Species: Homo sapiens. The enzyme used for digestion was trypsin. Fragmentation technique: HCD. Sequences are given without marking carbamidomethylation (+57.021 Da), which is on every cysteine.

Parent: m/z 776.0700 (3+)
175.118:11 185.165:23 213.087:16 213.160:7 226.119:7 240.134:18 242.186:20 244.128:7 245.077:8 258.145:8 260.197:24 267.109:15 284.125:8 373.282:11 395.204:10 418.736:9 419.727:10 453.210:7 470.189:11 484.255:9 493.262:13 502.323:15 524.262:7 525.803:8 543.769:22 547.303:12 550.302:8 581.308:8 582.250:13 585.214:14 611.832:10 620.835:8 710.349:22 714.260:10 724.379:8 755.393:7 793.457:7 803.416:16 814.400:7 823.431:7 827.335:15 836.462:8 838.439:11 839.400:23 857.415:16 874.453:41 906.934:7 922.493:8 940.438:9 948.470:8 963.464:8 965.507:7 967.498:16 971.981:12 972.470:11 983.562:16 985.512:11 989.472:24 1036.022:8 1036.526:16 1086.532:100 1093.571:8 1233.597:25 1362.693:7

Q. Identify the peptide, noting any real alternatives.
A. [+43.0058]-VLKDSLHEKFPDAGEDELLK - 99%

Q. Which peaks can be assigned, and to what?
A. {"int PD": 213.09, "int EK-18": 240.13, "y2-18": 242.19, "int KD": 244.13, "int ED": 245.08, "int EK": 258.15, "y2": 260.20, "int HE": 267.11, "int PDA": 284.13, "y3": 373.28, "int HEK": 395.20, "b7(2+)": 418.74, "int DSLH": 453.21, "int PDAGE": 470.19, "y4": 502.32, "y10(2+)": 543.77, "b9(2+)": 547.30, "int PDAGED": 585.21, "b10-18(2+)": 611.83, "b10(2+)": 620.84, "y7": 803.42, "y14(2+)": 814.40, "b7": 836.46, "y8-17": 857.42, "y8": 874.45, "b8-17": 948.47, "y17-17(2+)": 963.46, "b8": 965.51, "y17(2+)": 971.98, "y9": 989.47, "y18(2+)": 1036.02, "y18(2+)+i": 1036.53, "y10": 1086.53, "y11": 1233.60}